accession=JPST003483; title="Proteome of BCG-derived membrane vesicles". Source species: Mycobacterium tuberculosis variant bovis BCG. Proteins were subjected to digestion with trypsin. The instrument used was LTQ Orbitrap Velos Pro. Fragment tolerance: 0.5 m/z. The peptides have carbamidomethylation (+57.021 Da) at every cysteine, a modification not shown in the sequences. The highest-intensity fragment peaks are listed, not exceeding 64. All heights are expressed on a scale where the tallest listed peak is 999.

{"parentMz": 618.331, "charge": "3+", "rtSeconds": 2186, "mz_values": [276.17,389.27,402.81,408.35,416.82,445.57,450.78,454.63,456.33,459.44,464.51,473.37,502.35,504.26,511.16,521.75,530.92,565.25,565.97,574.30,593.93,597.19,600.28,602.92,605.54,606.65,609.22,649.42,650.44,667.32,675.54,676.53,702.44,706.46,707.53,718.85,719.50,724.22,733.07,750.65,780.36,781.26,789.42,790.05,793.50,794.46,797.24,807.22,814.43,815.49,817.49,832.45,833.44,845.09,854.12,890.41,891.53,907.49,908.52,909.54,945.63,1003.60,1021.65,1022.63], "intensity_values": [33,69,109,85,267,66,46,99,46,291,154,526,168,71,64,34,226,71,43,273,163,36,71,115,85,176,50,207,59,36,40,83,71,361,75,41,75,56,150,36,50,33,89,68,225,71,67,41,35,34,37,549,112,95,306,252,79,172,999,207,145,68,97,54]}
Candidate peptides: {"DKM[Oxidation]LTNLIN[Deamidated]SGFILEK": "confident, 98%"}
Formula: C82H137N19O27S; Cleavages seen: 11 of 15; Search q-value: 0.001; Taxon: Mycobacterium tuberculosis; Precursor neutral mass: 1851.971 Da
Fragment annotation: 276.17 y2 +EK, 389.27 y3 +L, 502.35 y4 +I, 649.42 y5 +F, 706.46 y6 +G, 793.50 y7 +S, 908.52 y8 +N[Deamidated], 454.63 y8++, 1021.65 y9 +I, 675.54 y12++ +TNL, 504.26 b4, 719.50 b6 +TN, 832.45 b7 +L, 416.82 b7++, 945.63 b8 +I, 473.37 b8++, 530.92 b9++ +N[Deamidated], 574.30 b10++ +S, 602.92 b11++ +G, 676.53 b12++ +F, 733.07 b13++ +I, 789.42 b14++ +L, 854.12 b15++ +E, 1003.60 y9-H2O, 702.44 b6-NH3, 814.43 b7-H2O, 464.51 b8-H2O++, 593.93 b11-H2O++, 845.09 b15-H2O++, 650.44 y5 iso1, 707.53 y6 iso1, 794.46 y7 iso1, 833.44 b7 iso1, 909.54 y8 iso1, 1022.63 y9 iso1